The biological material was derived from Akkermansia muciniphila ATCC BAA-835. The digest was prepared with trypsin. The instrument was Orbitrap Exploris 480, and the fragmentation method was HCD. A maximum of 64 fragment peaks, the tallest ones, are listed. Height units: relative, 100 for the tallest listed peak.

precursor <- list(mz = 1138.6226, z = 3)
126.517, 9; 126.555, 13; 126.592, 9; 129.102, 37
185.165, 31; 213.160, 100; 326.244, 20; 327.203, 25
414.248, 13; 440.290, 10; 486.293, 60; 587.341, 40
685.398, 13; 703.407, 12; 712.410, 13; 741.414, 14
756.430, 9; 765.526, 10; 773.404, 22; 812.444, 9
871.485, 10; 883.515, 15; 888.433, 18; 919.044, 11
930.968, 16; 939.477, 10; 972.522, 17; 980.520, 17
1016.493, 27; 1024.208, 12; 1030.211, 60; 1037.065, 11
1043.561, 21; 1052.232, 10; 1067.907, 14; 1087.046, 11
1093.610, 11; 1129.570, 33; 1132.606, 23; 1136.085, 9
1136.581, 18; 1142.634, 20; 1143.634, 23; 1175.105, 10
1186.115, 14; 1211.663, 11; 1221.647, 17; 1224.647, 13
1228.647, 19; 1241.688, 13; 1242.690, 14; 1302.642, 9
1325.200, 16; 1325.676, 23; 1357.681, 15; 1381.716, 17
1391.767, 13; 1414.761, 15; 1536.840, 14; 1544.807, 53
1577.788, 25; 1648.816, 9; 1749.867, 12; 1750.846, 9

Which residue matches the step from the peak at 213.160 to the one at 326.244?
Peak-to-peak difference 113.084; matches leucine or isoleucine (L/I), residue mass 113.084.

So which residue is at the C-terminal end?
K (lysine).

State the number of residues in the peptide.
32 residues.

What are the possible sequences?
  VLIPTKLSDVAANTLKTAGYEVIQDADTPLEK	secure

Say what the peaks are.
129.102 = y1-18, 185.165 = a2, 213.160 = b2, 326.244 = b3, 327.203 = internal-PTK, 440.290 = internal-IPTK, 486.293 = y4, 587.341 = y5, 703.407 = b14-18^2+, 712.410 = b14^2+, 765.526 = b7, 773.404 = y7, 883.515 = b17^2+, 888.433 = y8, 919.044 = b18^2+, 930.968 = y17-17^2+, 939.477 = y17^2+, 1016.493 = y9, 1030.211 = y29^3+, 1067.907 = y30^3+, 1093.610 = b21^2+, 1129.570 = y10, 1132.606 = p-18^3+, 1228.647 = y11, 1357.681 = y12, 1381.716 = y26^2+, 1544.807 = y29^2+, 1577.788 = y14, 1648.816 = y15, 1749.867 = y16
Probably mixed in: MQKEDGGLLKEEVTEGDIAKVVATWTGIPAAR, 3+, precursor 1138.27. Ions: 414.248 = y4, 685.398 = y7, 871.485 = y8, 972.522 = y9, 1043.561 = y10, 1142.634 = y11